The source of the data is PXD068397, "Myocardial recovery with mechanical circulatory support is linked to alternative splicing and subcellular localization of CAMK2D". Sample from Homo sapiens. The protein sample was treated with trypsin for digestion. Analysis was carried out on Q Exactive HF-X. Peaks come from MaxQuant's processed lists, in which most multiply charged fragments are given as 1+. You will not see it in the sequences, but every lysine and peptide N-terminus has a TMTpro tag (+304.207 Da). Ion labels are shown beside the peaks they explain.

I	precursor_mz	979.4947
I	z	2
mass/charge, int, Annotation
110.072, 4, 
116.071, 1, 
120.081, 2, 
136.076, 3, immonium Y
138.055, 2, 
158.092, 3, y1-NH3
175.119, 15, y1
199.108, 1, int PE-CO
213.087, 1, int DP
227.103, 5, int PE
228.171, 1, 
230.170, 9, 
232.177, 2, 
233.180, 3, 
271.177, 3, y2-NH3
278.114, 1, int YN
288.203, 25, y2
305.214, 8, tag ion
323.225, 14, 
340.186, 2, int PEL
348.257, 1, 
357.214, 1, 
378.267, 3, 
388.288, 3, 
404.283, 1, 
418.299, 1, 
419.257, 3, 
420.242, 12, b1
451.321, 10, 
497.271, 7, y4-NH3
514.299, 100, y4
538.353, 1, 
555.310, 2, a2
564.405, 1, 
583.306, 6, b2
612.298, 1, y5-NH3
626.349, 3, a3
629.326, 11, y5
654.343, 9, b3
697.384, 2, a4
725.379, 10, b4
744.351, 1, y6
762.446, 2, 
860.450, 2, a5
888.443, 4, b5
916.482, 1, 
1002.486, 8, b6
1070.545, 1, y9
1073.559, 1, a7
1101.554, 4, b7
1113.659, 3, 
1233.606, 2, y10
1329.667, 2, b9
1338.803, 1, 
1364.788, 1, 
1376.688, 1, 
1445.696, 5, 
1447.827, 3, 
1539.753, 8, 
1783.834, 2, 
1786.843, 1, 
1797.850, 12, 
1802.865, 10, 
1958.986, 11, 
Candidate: DYAAYNVLDDPELR
Chance of being right: 99%
Also possible: n/a
Modified residues: only the fixed ones
Calculated monoisotopic mass: 1956.9754 Da
Explained intensity: 67%
Backbone bonds with an ion: 12 of 13
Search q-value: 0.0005
Protein match: Glutaredoxin-related protein 5, mitochondrial (GLRX5, Q86SX6)
Location: 84-97
Taxon: Homo sapiens
Stretches of unproven order: P11-E12